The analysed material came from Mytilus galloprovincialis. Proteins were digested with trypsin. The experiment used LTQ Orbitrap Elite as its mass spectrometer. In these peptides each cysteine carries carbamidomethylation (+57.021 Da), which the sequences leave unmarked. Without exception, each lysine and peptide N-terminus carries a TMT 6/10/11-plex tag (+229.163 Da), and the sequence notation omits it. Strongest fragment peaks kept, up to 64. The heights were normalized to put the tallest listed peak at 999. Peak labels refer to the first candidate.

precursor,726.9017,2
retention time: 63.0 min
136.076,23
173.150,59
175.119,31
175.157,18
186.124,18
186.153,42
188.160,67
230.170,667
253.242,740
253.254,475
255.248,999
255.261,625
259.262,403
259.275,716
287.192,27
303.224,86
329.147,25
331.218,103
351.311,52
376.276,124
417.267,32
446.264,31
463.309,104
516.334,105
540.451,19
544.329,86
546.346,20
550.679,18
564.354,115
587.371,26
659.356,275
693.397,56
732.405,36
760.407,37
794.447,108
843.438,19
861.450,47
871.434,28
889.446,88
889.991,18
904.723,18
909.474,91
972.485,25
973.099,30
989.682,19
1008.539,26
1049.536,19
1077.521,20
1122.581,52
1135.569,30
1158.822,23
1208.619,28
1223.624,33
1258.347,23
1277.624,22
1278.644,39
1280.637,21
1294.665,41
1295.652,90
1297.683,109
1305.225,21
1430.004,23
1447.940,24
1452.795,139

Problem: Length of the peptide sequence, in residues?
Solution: The peptide has 9 residues.

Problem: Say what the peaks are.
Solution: 230.170 cleaved tag, 303.224 a1, 329.147 internal NVD, 331.218 b1, 376.276 y1, 417.267 a2, 463.309 y2, 516.334 a3, 544.329 b3, 546.346 y3-H2O, 564.354 y3, 659.356 b4, 693.397 y4, 732.405 a5, 760.407 b5, 794.447 y5, 861.450 a6, 871.434 b6-H2O, 889.446 b6, 909.474 y6, 972.485 b7-H2O, 1008.539 y7, 1049.536 a8, 1077.521 b8, 1122.581 y8, 1452.795 prec

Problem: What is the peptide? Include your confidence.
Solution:
  TNVDTETSK	0.99

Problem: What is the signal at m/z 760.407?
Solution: Assignment for m/z 760.407: b5, i.e. the first 5 residues (TNVDT), charge 1+.

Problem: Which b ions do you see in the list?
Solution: b1, b3, b4, b5, b6 and b8.

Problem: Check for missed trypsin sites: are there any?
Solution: No missed sites.